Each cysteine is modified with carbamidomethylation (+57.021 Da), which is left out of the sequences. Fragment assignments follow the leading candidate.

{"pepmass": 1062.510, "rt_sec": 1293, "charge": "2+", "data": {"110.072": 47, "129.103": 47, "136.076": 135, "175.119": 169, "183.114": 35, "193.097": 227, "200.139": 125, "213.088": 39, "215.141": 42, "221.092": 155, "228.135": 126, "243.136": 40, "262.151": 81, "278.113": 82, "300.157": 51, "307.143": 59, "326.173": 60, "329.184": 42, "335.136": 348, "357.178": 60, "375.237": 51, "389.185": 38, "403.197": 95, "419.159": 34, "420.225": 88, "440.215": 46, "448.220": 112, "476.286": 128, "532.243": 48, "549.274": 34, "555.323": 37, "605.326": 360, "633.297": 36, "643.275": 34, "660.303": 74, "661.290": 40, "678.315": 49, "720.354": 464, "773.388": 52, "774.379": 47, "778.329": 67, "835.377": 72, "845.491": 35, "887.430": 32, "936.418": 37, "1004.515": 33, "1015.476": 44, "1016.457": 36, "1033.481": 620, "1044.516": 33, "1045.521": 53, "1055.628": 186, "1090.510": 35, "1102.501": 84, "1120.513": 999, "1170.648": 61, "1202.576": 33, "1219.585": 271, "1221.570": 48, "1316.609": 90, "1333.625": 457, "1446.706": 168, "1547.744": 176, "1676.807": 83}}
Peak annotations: {"y1": 175.119, "y2": 262.151, "y3": 375.237, "y4": 476.286, "y5": 605.326, "y6": 720.354, "y7": 835.377, "y8": 936.418, "y9": 1033.481, "y10": 1120.513, "y11": 1219.585, "y12": 1333.625, "y13": 1446.706, "y14": 1547.744, "y14^2": 774.379, "y15": 1676.807, "b2": 221.092, "b3": 335.136, "b4": 448.220, "b6": 678.315, "b9": 1004.515, "y9-18": 1015.476, "y9-17": 1016.457, "y10-18": 1102.501, "y12-17": 1316.609, "b6-18": 660.303, "b6-17": 661.290, "b7-18": 773.388, "b8-18": 887.430, "a2": 193.097, "a3": 307.143, "a4": 420.225, "internal-NI-28": 200.139, "internal-TL": 215.141, "internal-NI": 228.135, "internal-IE": 243.136, "internal-YN": 278.113, "internal-TLN": 329.184, "internal-NIE": 357.178, "immonium Y": 136.076}
Proposed sequence: GYNIETLNVSPTDDETLSR
Confidence: 99%
Molecular formula: C89H142N24O36
Intensity explained: 84%
Species: Vibrio cholerae
Stretches of unproven order: G1-Y2

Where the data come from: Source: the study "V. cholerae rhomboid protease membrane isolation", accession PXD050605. The analysed material came from Vibrio cholerae O1 biovar El Tor str. N16961. Conditions of this sample: strain: N16961; material: membrane fraction; fraction: gel band 10. The protease here was trypsin. Measurements were performed with Orbitrap Fusion Lumos as the instrument.